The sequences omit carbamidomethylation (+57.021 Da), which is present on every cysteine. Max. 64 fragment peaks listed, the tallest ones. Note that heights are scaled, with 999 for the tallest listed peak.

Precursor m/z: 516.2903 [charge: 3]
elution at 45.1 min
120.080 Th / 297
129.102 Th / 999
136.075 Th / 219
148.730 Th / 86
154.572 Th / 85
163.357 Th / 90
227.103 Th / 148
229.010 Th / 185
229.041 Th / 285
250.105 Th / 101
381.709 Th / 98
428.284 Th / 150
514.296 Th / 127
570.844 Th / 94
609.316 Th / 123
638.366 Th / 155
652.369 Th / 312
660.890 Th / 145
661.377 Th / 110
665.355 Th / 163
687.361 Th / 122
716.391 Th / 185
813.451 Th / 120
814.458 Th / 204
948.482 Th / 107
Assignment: KVKTDDIARIYQP, probable
Mods: none; Chemical formula: C69H115N19O21; Precursor mass error: -1.6 ppm; Matched intensity: 26%; Backbone bonds with an ion: 5 of 12; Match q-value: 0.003; Protein's organism: Homo sapiens; Neutral mass: 1545.849 Da; Residues the ladder does not order: K1-D6, I7-R9
Identified fragments:
ion	m/z
imm(Y)	136.075
y(2)-NH3	227.103
b(9)^2	514.296
b(10)^2	570.844
b(11)^2	652.369
b(6)	687.361
b(12)^2	716.391

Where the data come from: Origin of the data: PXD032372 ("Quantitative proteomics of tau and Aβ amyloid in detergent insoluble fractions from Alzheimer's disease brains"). The specimen is from Homo sapiens. Recorded for this sample: material: frontal cortex; clinical group: Alzheimer's disease. The digesting enzyme was Lys-N. Spectra were acquired by HCD fragmentation; the instrument was Orbitrap Eclipse.